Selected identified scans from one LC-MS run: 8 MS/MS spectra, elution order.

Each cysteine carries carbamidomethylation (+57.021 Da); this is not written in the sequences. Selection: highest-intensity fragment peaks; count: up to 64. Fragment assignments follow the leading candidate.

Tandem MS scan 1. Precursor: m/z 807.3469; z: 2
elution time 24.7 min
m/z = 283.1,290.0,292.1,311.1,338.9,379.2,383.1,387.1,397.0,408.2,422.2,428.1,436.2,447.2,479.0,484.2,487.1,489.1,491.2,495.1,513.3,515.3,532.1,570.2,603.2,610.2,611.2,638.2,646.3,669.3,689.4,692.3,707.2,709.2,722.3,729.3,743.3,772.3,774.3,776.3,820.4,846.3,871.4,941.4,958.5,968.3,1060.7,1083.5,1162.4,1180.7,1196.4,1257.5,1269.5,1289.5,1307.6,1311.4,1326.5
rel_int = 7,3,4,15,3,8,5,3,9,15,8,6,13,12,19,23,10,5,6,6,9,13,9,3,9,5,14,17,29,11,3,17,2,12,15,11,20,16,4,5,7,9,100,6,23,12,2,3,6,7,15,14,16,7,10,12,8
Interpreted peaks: y2 (290.0); b5-H2O (436.2); y4-NH3 (515.3); y4 (532.1); b7-H2O (638.2); y5 (646.3); b8 (743.3); y6 (774.3); y7 (871.4); y8-NH3 (941.4); y8 (958.5); b10 (968.3); b12 (1196.4); y11 (1257.5)
Candidates, best first:
- GDSPPSDSPQNNQDR (99%)
Modified residues: none; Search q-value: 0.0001

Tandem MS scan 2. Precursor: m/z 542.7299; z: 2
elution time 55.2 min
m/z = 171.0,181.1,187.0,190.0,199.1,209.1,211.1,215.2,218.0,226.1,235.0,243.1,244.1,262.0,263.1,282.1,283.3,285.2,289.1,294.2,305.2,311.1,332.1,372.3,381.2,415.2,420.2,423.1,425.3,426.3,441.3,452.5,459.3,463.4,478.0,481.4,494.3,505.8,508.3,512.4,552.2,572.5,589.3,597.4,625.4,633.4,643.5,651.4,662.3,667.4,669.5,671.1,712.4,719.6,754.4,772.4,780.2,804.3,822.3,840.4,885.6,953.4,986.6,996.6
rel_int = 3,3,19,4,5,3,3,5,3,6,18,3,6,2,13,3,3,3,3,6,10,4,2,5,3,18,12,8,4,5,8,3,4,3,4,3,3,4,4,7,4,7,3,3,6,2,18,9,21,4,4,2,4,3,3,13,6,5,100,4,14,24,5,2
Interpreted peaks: a2 (235.0); b2 (263.1); y3 (305.2); y4 (420.2); b3 (423.1); b4 (552.2); y6 (662.3); b6 (780.2); y7-H2O (804.3); y7 (822.3); y8 (953.4)
Candidates, best first:
- MMCELDGTK (99%)
Modified residues: only the fixed ones; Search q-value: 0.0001

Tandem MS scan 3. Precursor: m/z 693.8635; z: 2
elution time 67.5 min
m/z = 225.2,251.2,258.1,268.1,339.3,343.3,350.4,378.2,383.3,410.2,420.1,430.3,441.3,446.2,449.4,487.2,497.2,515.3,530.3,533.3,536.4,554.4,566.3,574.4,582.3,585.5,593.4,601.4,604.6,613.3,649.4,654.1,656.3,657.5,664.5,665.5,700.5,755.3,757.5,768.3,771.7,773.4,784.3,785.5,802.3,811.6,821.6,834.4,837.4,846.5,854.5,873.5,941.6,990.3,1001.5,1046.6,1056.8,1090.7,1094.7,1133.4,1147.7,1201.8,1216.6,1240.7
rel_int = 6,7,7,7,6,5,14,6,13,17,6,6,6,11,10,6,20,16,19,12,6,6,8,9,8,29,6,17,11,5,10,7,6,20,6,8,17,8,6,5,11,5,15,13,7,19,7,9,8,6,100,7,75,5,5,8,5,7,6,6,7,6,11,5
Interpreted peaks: b5 (446.2); b6-H2O (515.3); b6 (533.3); y5 (585.5); y13-H2O²⁺ (649.4); y6 (656.3); y7 (757.5); b9-H2O (784.3); b9 (802.3); y8 (854.5); y9 (941.6); b13 (1240.7)
Candidates, best first:
- ADSTASPTAPEIVK (90%)
Modified residues: none; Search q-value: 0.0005

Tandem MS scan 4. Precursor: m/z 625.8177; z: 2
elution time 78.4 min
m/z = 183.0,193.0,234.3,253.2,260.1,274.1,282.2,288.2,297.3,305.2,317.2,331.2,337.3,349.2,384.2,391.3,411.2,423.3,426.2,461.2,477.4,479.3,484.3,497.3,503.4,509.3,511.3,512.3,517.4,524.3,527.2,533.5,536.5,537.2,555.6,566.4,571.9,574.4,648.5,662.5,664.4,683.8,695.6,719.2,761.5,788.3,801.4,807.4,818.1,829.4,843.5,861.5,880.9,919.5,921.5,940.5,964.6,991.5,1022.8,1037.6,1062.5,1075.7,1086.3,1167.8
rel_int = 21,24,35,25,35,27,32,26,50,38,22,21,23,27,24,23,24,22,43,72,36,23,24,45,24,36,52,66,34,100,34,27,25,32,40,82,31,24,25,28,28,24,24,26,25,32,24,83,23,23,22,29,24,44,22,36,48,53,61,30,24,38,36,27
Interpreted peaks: y2 or b3 (260.1); b4 (331.2); y3 (391.3); b5-H2O (426.2); y6 (807.4); b8-NH3 (843.5); y8 (991.5); y9 (1062.5)
Candidates, best first:
- STAAICQQMLK (90%)
Modified residues: only the fixed ones; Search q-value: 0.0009

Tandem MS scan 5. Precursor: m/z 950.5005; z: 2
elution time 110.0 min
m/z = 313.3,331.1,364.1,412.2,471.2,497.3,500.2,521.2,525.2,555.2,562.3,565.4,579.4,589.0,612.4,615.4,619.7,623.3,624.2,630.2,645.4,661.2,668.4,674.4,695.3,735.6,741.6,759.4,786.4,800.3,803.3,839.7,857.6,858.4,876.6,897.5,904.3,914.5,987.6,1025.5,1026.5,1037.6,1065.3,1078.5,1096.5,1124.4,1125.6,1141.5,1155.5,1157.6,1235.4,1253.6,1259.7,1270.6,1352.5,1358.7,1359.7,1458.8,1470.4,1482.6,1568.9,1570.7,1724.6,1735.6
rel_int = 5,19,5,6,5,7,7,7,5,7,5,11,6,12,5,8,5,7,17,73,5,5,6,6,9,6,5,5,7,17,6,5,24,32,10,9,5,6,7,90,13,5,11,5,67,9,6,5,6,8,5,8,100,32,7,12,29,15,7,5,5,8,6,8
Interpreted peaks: y3-H2O (313.3); y3 (331.1); b6-NH3 (525.2); y6-H2O (612.4); b7-H2O (623.3); b7-NH3 (624.2); y6 (630.2); b8-H2O (786.4); y8 (800.3); b9-NH3 (858.4); y10 (1025.5); y10 iso1 (1026.5); y11-H2O (1078.5); y11 (1096.5); b12 (1157.6); b13-NH3 (1253.6); y12 (1259.7); b13 (1270.6); y13 (1358.7)
Candidates, best first:
- LGNGTVVYAPQGIPSDPSK (90%)
Modified residues: none; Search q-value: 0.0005; Organism: Leishmania donovani

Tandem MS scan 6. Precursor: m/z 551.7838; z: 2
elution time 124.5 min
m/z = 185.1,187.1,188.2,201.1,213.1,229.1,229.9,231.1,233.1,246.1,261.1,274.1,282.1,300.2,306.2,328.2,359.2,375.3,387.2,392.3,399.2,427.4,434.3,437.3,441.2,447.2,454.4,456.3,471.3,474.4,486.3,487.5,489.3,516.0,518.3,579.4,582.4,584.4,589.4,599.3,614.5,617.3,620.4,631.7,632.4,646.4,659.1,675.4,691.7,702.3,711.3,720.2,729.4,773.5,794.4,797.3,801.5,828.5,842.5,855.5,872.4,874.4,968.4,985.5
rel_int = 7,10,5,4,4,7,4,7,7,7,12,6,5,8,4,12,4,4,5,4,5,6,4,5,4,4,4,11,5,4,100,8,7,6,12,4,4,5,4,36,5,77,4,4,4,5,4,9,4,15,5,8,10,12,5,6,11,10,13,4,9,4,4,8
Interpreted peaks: y2 (231.1); a2 (246.1); b2 (274.1); b3 (375.3); b4-H2O (471.3); y5 (486.3); y5 iso1 (487.5); b4 (489.3); a5 (589.4); b5-H2O (599.3); y6 (614.5); b5 (617.3); b7 (801.5); b8 (872.4); b9-NH3 (968.4); b9 (985.5)
Candidates, best first:
- SWTNQPSALV (99%)
Modified residues: none; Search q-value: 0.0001; Organism: Leishmania donovani

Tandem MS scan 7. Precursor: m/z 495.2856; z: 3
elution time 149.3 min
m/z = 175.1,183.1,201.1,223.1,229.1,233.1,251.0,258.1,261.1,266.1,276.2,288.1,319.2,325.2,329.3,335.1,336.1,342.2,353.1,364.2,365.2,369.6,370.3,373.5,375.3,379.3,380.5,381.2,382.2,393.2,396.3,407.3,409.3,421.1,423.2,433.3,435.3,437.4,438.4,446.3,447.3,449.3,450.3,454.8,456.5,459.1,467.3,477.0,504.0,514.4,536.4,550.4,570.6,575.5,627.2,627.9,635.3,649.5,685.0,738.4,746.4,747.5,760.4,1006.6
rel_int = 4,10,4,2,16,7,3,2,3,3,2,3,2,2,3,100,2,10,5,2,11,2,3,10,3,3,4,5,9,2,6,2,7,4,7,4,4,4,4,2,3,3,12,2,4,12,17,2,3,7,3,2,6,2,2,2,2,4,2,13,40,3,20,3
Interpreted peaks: b4²⁺ (183.1); y2-H2O (258.1); b3 (266.1); y2 (276.2); b6²⁺ (288.1); b4 (365.2); y6²⁺ (373.5); y3 (423.2); a5 (450.3); y8²⁺ (504.0); y4 (536.4); b6 (575.5); y5 (649.5); b7 (738.4); y6 (746.4); y6 iso1 (747.5); y8 (1006.6)
Candidates, best first:
- HGAVIPYPILFEK (99%)
Modified residues: none; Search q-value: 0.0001

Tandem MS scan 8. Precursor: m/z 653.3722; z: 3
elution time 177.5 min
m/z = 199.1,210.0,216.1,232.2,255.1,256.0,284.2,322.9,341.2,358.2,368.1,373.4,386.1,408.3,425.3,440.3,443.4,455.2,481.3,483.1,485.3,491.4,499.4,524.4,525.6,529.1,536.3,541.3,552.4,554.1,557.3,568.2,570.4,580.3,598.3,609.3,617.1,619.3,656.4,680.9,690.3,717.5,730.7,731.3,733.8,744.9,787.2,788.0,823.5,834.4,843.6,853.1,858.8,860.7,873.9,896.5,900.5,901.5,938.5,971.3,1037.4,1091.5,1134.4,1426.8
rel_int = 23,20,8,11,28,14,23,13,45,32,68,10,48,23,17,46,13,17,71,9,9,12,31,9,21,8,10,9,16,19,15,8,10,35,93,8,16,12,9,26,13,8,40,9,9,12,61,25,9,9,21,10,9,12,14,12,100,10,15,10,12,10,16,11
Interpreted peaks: b3 (216.1); b4-H2O (255.1); a5 (358.2); b5-H2O (368.1); b5 (386.1); b6-H2O (481.3); b6 (499.4); a7 (570.4); b7-H2O (580.3); b7 (598.3); y10²⁺ (617.1); y5 (619.3); y12²⁺ (680.9); y13²⁺ (730.7); y14²⁺ (787.2); y15²⁺ (843.6); y17²⁺ (900.5); b11 (938.5)
Candidates, best first:
- SAGGLLVGAVLNMRPDLFK (99%)
Modified residues: none; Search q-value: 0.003

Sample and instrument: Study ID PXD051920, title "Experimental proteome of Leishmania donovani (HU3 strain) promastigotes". The analysed material came from Leishmania donovani. Experimental condition: strain: HU3; material: promastigote cells; time: mid-logarithmic growth phase; medium: RPMI with 10% fetal bovine serum and hemin. Digestion enzyme: trypsin. Recorded on LTQ Orbitrap Velos. The fragment scans are low resolution (about ±0.5 m/z).